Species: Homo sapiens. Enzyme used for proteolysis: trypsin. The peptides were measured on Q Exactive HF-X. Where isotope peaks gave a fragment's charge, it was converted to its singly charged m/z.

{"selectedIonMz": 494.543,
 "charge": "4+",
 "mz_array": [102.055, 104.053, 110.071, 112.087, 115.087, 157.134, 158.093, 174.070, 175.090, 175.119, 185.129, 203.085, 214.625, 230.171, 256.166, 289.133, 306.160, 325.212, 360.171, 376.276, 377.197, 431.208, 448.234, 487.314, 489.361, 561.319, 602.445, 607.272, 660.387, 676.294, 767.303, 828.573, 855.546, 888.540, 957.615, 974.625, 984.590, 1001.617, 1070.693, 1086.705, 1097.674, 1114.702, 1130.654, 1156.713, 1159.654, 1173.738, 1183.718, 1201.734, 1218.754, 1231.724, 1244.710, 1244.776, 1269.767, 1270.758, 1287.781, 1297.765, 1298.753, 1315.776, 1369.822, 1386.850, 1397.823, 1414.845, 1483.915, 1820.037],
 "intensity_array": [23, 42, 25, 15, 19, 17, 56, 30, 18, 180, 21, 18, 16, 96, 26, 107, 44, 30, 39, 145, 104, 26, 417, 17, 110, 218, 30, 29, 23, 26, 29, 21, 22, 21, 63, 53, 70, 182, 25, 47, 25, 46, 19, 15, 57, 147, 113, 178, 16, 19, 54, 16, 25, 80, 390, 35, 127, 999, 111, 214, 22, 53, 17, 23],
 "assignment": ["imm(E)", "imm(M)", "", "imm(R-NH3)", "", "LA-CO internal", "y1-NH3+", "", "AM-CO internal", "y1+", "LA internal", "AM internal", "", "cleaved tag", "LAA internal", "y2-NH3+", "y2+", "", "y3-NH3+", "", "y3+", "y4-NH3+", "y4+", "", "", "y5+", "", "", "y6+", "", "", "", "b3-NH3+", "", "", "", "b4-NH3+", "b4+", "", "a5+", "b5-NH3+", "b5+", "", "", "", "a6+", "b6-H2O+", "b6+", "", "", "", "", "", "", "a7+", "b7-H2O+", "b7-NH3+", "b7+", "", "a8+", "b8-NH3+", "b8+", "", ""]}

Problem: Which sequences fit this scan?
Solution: [TMT6plex]-K[TMT6plex]REELSNVLAAMR (prob. 99%)

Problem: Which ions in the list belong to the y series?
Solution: y1, y2, y3, y4, y5 and y6.